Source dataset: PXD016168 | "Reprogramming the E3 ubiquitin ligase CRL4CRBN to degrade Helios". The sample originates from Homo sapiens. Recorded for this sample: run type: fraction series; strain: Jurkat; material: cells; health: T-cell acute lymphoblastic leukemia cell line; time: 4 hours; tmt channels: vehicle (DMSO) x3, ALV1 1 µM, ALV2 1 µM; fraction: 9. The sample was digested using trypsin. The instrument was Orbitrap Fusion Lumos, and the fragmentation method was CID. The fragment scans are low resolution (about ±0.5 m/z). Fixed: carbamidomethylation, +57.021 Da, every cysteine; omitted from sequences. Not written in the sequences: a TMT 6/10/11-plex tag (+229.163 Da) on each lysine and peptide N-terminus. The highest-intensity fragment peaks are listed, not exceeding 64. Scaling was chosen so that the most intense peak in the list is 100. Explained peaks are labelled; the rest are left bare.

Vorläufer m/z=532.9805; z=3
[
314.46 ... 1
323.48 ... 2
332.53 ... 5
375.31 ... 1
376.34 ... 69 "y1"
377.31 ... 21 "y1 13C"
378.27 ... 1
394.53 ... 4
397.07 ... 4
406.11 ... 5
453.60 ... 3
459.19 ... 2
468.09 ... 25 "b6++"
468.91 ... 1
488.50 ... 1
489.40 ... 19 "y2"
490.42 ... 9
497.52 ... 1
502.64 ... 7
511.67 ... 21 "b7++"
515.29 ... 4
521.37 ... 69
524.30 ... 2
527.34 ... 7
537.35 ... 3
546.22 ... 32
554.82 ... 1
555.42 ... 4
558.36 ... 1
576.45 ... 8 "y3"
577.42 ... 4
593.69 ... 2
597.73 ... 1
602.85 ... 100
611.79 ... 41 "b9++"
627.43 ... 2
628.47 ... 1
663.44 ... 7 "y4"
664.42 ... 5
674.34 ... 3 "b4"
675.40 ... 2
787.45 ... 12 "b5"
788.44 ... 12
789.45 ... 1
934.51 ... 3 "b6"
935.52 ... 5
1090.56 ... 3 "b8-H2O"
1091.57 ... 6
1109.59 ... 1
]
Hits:
1) VTEDLFSSLK - 0.99
PTMs: only the fixed ones
Molecular formula: C67[13C]8H123N13[15N]2O22
Explained intensity: 43%
Cleavages seen: 6 of 9
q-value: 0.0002
Organism: Homo sapiens
Residues the ladder does not order: V1-D4